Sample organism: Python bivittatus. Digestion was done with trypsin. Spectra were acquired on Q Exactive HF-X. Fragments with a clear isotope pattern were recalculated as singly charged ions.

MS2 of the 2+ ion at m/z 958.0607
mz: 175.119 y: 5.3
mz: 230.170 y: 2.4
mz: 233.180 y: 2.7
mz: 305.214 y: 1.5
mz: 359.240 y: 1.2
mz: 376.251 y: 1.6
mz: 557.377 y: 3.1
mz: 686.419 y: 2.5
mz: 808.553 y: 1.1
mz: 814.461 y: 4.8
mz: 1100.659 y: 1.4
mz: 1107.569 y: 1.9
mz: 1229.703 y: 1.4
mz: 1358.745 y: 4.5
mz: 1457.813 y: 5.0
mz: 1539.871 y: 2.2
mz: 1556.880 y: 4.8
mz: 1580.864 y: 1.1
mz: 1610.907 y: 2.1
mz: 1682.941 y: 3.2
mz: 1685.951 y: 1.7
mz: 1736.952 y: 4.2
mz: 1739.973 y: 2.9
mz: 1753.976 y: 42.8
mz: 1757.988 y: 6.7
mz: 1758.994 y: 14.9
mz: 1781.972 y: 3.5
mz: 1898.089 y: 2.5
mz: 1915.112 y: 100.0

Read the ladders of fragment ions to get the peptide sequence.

At charge 2+, a precursor m/z of 958.0607 gives a neutral mass of 1914.107 Da.

y ions, from the C-terminus, starting at water plus a proton (19.018):
y1 175.119: +156.101 = R
y3 359.240: +184.121 = a gap that could be A + L/I
y5 557.377: +198.137 = perhaps V + V
y6 686.419: +129.042 = E
y 1107.569: +421.150 = a gap, left open
y 1539.871: +432.302 = K(+304.21)
Mass difference, last y ion to MH+: 375.24 = A with the terminal +304.21

b ions: N-terminus first, starting mass one proton (1.007):
b1 376.251: +375.244 = A with the terminal +304.21
b2 808.553: +432.302 = K(+304.21)
b4 1100.659: +292.106 = a gap that could be E + Y
b5 1229.703: +129.044 = E
b6 1358.745: +129.042 = E
b7 1457.813: +99.068 = V
b8 1556.880: +99.067 = V
Step from the last b ion to MH+ less water: 340.22 = a gap, left open

So far the sequence reads [TMTpro]-AK[TMTpro](292.106 Da)EEVV(184.121 Da)R, with masses in place of the unread parts.

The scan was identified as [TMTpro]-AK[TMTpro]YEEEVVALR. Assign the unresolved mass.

- YE: calculated 292.106, observed 292.106
- AL: calculated 184.121, observed 184.121
The peptide's calculated mass is 1914.107 Da.

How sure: almost certain, 99%
Annotated peaks:
- y1+, 175.119
- y3+, 359.240
- y5+, 557.377
- y6+, 686.419
- y9+, 1107.569
- y10+, 1539.871
- b1+, 376.251
- b2+, 808.553
- b4+, 1100.659
- b5+, 1229.703
- b6+, 1358.745
- b7+, 1457.813
- b8+, 1556.880
- b9++, 814.461
- prec+, 1915.112
- whole tag, 305.214